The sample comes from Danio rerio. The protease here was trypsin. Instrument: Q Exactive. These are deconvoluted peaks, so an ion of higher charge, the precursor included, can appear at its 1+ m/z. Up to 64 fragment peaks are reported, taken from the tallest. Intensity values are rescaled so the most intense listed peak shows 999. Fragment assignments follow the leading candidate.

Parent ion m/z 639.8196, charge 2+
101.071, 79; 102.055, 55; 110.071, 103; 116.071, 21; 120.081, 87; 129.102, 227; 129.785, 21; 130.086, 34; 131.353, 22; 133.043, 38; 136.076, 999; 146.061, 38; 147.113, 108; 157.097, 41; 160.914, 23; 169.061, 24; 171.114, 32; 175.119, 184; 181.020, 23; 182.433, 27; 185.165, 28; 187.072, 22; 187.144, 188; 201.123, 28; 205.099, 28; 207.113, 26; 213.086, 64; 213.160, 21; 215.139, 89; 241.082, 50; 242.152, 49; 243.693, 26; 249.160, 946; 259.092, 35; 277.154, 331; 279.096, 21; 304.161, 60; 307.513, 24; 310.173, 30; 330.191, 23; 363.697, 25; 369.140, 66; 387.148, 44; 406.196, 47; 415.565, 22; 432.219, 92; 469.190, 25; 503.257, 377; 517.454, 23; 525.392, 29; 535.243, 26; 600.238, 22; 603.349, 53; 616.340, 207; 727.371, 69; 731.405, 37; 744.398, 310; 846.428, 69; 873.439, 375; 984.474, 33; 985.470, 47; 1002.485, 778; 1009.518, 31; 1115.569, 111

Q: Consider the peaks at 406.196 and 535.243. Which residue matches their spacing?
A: A difference of 129.047 is observed; it matches glutamate (E), residue mass 129.043.

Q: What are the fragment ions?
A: 136.08 Imm-Y, 249.16 a2, 1002.49 y8, 503.26 y4, 873.44 y7, 277.15 b2, 744.40 y6, 616.34 y5, 175.12 y1, 1115.57 y9, 432.22 y3, 101.07 Imm-Q, 727.37 y6-NH3, 369.14 int EEQ-H2O, 304.16 y2, 102.06 Imm-E, 241.08 int EE-H2O, 242.15 int QI, 406.20 b3, 387.15 int EEQ, 259.09 int EE, 984.47 y8-H2O, 535.24 b4, 363.70 y6-H2O 2+

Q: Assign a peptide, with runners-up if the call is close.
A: YLEEQIAQER (0.99)

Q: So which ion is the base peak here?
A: The ion observed at m/z 136.076 is Imm-Y. It represents the immonium ion of tyrosine.

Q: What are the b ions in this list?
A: b2, b3 and b4.

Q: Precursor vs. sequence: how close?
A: A theoretical m/z of 639.8199 puts the error at -0.4 ppm.

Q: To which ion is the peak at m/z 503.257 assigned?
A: Peak at m/z 503.257, assigned y4: the last 4 residues (AQER), charge 1+.